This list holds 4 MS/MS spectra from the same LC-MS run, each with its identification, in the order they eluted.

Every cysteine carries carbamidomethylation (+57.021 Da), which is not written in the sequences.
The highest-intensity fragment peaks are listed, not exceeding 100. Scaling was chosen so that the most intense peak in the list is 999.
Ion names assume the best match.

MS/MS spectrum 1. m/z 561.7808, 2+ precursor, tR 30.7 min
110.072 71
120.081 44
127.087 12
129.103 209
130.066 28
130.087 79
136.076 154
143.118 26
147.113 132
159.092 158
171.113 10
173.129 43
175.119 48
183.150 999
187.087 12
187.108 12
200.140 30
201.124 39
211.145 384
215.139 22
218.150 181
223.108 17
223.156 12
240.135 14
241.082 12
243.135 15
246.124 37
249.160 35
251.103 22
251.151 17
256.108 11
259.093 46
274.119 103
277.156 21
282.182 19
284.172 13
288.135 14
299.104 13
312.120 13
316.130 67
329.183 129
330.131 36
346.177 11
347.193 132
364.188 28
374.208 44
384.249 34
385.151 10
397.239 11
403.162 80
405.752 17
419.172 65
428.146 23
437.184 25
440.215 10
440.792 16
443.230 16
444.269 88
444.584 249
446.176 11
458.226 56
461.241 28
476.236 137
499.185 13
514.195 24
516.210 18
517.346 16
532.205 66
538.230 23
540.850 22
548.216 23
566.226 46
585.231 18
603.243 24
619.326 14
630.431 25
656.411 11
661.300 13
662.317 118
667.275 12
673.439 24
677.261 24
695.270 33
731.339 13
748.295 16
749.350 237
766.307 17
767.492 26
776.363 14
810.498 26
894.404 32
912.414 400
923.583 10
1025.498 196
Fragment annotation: 147.113 (y1) | 218.150 (y2) | 347.193 (y3) | 476.236 (y4) | 662.317 (y5) | 749.350 (y6) | 912.414 (y7) | 1025.498 (y8) | 211.145 (b2) | 374.208 (b3) | 461.241 (b4) | 776.363 (b6) | 129.103 (y1-H2O) | 130.087 (y1-NH3) | 200.140 (y2-H2O) | 201.124 (y2-NH3) | 329.183 (y3-H2O) | 458.226 (y4-H2O) | 731.339 (y6-H2O) | 894.404 (y7-H2O) | 443.230 (b4-H2O) | 183.150 (a2) | 223.108 (int(YS-CO)) | 241.082 (int(EE-H2O)) | 246.124 (int(SW-CO)) | 249.160 (int(LY-CO)) | 251.103 (int(YS)) | 256.108 (int(SW-H2O)) | 259.093 (int(EE)) | 274.119 (int(SW)) | 277.156 (int(LY)) | 288.135 (int(WE-CO)) | 312.120 (int(EEA-H2O)) | 316.130 (int(WE)) | 330.131 (int(EEA)) | 346.177 (int(LYS-H2O)) | 364.188 (int(LYS)) | 385.151 (int(SWE-H2O)) | 403.162 (int(SWE)) | 419.172 (int(YSW-H2O)) | 437.184 (int(YSW)) | 516.210 (int(WEEA)) | 532.205 (int(SWEE)) | 566.226 (int(YSWE)) | 136.076 (Y immonium) | 159.092 (W immonium)
Candidate peptides: {"PLYSWEEAK": "99%"}
Modifications: none | Monoisotopic mass: 1121.5393 Da | Observed mass: 1121.547 Da

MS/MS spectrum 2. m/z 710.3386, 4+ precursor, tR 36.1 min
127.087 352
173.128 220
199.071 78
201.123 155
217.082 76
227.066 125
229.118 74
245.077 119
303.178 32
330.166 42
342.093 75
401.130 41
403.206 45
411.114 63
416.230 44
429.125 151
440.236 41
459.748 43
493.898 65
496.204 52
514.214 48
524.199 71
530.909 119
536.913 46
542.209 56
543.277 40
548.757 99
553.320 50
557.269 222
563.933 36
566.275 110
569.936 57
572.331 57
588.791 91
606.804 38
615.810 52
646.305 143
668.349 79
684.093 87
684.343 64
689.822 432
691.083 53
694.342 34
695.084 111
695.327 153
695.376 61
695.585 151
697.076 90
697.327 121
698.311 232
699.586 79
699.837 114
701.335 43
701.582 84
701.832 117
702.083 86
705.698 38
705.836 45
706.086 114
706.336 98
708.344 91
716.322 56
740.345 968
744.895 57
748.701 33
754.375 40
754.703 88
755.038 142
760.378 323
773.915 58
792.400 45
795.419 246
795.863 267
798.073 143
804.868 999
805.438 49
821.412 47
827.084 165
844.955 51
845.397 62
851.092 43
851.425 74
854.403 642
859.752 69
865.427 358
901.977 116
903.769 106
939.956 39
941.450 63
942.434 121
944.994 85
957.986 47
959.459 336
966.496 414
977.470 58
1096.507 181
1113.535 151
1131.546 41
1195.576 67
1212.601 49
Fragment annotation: 303.178 (y2) | 440.236 (y3) | 553.320 (y4) | 668.349 (y5) | 403.206 (y6++) | 459.748 (y7++) | 588.791 (y9++) | 646.305 (y10++) | 689.822 (y11++) | 740.345 (y12++) | 493.898 (y12+++) | 804.868 (y13++) | 536.913 (y13+++) | 854.403 (y14++) | 569.936 (y14+++) | 939.956 (y15++) | 708.344 (y17+++) | 760.378 (y18+++) | 798.073 (y19+++) | 827.084 (y20+++) | 865.427 (y21+++) | 903.769 (y22+++) | 245.077 (b2) | 716.322 (b6) | 1131.546 (b9) | 566.275 (b9++) | 615.810 (b10++) | 795.863 (y13-H2O++) | 845.397 (y14-H2O++) | 227.066 (b2-H2O) | 342.093 (b3-H2O) | 429.125 (b4-H2O) | 542.209 (b5-H2O) | 698.311 (b6-H2O) | 942.434 (b8-H2O) | 1113.535 (b9-H2O) | 557.269 (b9-H2O++) | 1212.601 (b10-H2O) | 606.804 (b10-H2O++) | 217.082 (a2) | 705.836 (precursor-H2O++++) | 706.086 (precursor-NH3++++) | 173.128 (int(SI-CO)) | 201.123 (int(SI)) | 229.118 (int(VE)) | 330.166 (int(VET)) | 416.230 (int(PFK(carb))) | 572.331 (int(RPFK(carb))) | 706.336 (precursor-NH3++++ 13C)
Candidate peptides: {"EDDSIRPFK(carb)VETSDEEIHDLHQR": "99%"}
Modifications: carbamylation on K9 | Monoisotopic mass: 2837.3216 Da | Observed mass: 2837.325 Da

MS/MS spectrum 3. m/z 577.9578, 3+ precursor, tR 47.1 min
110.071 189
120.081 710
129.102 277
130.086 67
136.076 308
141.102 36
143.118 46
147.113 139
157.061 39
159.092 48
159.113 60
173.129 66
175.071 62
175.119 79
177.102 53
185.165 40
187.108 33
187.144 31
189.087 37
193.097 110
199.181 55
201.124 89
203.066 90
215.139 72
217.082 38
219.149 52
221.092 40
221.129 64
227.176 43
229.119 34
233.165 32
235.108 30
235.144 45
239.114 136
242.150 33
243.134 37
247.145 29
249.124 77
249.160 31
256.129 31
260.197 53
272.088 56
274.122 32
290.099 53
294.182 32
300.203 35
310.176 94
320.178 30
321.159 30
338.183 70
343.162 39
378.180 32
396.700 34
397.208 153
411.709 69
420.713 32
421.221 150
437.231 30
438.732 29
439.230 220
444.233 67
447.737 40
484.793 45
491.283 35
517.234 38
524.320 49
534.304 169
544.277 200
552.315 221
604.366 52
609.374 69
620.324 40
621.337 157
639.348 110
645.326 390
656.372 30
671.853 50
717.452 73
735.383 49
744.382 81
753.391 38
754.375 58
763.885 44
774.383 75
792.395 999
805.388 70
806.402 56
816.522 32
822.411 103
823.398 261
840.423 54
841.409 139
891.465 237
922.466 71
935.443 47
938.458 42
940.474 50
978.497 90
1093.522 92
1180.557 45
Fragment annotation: 147.113 (y1) | 310.176 (y2) | 397.208 (y3) | 544.277 (y4) | 645.326 (y5) | 792.395 (y6) | 396.700 (y6++) | 891.465 (y7) | 978.497 (y8) | 1093.522 (y9) | 1180.557 (y10) | 239.114 (b2) | 338.183 (b3) | 439.230 (b4) | 552.315 (b5) | 639.348 (b6) | 320.178 (b6++) | 754.375 (b7) | 841.409 (b8) | 940.474 (b9) | 129.102 (y1-H2O) | 130.086 (y1-NH3) | 774.383 (y6-H2O) | 437.231 (y7-H2O++) | 421.221 (b4-H2O) | 534.304 (b5-H2O) | 621.337 (b6-H2O) | 823.398 (b8-H2O) | 922.466 (b9-H2O) | 524.320 (a5) | 159.113 (int(SV-CO)) | 173.129 (int(TV-CO)) | 175.071 (int(SN(deam)-CO)) | 187.108 (int(SV)) | 187.144 (int(TL-CO)) | 201.124 (int(TV)) | 203.066 (int(SN(deam))) | 215.139 (int(TL)) | 219.149 (int(VF-CO)) | 221.129 (int(FT-CO)) | 235.108 (int(FS)) | 247.145 (int(VF)) | 249.124 (int(FT)) | 272.088 (int(SN(deam)S-H2O)) | 290.099 (int(SN(deam)S)) | 110.071 (H immonium) | 120.081 (F immonium) | 136.076 (Y immonium)
Candidate peptides: {"HTVTLSN(deam)SVFTFSYK": "99%"}
Modifications: deamidation on N7 | Monoisotopic mass: 1730.8516 Da | Observed mass: 1730.852 Da

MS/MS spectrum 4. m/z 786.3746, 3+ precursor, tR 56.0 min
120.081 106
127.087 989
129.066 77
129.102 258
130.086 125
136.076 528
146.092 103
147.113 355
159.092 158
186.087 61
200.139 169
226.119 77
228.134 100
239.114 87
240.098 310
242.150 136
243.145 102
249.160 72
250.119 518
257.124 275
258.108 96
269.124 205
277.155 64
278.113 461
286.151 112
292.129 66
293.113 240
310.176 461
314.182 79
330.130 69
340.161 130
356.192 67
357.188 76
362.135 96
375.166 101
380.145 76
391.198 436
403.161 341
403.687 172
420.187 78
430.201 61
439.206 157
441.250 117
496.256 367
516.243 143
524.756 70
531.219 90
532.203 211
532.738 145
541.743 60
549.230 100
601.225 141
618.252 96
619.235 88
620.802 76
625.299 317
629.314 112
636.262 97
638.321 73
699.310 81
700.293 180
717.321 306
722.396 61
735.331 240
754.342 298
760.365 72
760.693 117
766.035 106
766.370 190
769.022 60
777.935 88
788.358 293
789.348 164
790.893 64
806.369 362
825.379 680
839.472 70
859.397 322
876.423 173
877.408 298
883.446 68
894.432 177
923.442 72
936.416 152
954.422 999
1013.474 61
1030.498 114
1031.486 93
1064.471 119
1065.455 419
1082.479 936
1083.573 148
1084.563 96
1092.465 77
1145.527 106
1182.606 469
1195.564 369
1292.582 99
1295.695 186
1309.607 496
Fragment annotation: 147.113 (y1) | 310.176 (y2) | 496.256 (y3) | 625.299 (y4) | 754.342 (y5) | 825.379 (y6) | 954.422 (y7) | 1082.479 (y8) | 541.743 (y8++) | 1195.564 (y9) | 1309.607 (y10) | 257.124 (b2) | 420.187 (b3) | 549.230 (b4) | 636.262 (b5) | 735.331 (b6) | 806.369 (b7) | 877.408 (b8) | 524.756 (b9++) | 638.321 (b11++) | 129.102 (y1-H2O) | 130.086 (y1-NH3) | 936.416 (y7-H2O) | 1064.471 (y8-H2O) | 1065.455 (y8-NH3) | 532.738 (y8-H2O++) | 1292.582 (y10-NH3) | 239.114 (b2-H2O) | 240.098 (b2-NH3) | 403.161 (b3-NH3) | 531.219 (b4-H2O) | 532.203 (b4-NH3) | 618.252 (b5-H2O) | 619.235 (b5-NH3) | 717.321 (b6-H2O) | 788.358 (b7-H2O) | 789.348 (b7-NH3) | 859.397 (b8-H2O) | 1030.498 (b9-H2O) | 1031.486 (b9-NH3) | 516.243 (b9-NH3++) | 1145.527 (b10-NH3) | 629.314 (b11-H2O++) | 200.139 (int(NL-CO)) | 228.134 (int(NL)) | 242.150 (int(LQ)) | 243.145 (int(AK(carb))) | 258.108 (int(QE)) | 286.151 (int(K(carb)N)) | 292.129 (int(QY)) | 293.113 (int(YE)) | 314.182 (int(AAK(carb))) | 330.130 (int(EAE)) | 356.192 (int(NLQ)) | 357.188 (int(AK(carb)N)) | 362.135 (int(YES-H2O)) | 380.145 (int(YES)) | 136.076 (Y immonium) | 159.092 (W immonium)
Candidate peptides: {"QQYESVAAK(carb)NLQEAEEWYK": "99%"}
Modifications: carbamylation on K9 | Monoisotopic mass: 2356.0972 Da | Observed mass: 2356.102 Da

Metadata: Taxonomy: Homo sapiens. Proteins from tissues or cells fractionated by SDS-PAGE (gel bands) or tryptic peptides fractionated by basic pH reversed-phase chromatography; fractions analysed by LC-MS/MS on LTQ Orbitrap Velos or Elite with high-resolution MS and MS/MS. Experimental condition: clinical group: histologically normal; time: adult; material: adrenal gland; extract: SDS-PAGE gel protein fractionation; method: gel fractionation, LTQ Orbitrap Velos; fraction: 08. The proteins underwent trypsin digestion. Which fragmentation method? HCD.